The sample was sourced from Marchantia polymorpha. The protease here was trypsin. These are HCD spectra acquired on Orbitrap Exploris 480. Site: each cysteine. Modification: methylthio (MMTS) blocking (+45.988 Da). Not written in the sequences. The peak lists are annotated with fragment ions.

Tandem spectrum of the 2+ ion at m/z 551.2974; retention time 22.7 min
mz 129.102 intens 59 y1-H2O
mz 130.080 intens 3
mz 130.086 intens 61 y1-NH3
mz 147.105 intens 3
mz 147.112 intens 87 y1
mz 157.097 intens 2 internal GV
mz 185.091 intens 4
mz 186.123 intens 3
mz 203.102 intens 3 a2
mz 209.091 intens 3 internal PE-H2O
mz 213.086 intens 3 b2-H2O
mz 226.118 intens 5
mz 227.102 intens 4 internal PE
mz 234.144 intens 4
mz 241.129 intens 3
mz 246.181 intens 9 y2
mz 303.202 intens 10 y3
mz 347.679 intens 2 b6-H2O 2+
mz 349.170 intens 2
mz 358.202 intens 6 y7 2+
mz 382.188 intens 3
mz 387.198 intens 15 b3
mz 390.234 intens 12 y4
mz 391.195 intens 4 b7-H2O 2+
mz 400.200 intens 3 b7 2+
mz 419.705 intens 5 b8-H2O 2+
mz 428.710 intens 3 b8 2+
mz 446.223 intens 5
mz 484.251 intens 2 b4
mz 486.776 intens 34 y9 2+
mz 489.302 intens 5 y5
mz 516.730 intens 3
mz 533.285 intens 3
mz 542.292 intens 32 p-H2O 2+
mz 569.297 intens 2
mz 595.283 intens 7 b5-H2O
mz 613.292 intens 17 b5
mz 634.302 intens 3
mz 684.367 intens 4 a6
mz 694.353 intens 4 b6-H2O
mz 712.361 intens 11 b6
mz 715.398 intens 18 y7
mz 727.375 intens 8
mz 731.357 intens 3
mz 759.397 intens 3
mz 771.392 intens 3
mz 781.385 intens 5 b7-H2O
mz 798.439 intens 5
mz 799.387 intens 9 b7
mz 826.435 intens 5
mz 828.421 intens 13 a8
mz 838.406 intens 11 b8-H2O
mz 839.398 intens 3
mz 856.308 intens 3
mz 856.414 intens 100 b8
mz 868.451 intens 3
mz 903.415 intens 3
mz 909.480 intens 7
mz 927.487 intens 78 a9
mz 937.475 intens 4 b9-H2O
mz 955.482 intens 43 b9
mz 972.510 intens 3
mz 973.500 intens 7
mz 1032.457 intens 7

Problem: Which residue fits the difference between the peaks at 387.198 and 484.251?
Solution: Taking the difference yields 97.053, in agreement with proline (P), residue mass 97.053.

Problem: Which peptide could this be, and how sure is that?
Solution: ETRPEVSGVK - 0.99
Apparently also in the isolation window: KRTDEDSAEPQESPSTPDSK, 4+, precursor 551.75. Ions: y2 = 234.144, y3 = 349.170, y4 = 446.223, y6 = 634.302, y7 = 731.357, b8 = 903.415, b9 = 1032.457